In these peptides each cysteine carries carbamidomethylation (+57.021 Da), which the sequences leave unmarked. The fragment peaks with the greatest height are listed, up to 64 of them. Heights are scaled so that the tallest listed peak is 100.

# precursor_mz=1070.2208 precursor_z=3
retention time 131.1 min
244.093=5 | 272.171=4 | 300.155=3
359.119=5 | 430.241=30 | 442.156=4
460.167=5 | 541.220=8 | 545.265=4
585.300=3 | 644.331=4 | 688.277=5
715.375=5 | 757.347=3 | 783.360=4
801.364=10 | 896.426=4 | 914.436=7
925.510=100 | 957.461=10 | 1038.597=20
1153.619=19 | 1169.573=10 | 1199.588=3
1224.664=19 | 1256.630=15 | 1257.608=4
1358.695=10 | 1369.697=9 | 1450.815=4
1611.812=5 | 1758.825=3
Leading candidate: DGADTVELLSGDVRDVDLLADIPLAVDGTPR as its M+1 isotope
Match confidence: probable, 90%
Alternatives: -
Modified residues: none
Matched intensity: 78%
Bonds covered: 16 of 30
Peak identities: b3 244.093; y2 272.171; LAD internal 300.155; b4 359.119; y4 430.241; b5-H2O 442.156; b5 460.167; b6-H2O 541.220; y5 545.265; y6 644.331; b7 688.277; y7 715.375; b8-H2O 783.360; b8 801.364; b9-H2O 896.426; b9 914.436; y9 925.510; y10 1038.597; y11 1153.619; y12 1224.664; y14 1450.815

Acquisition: The sample was prepared from Microbacterium sp. Protease used: trypsin. Data acquired on Q Exactive HF.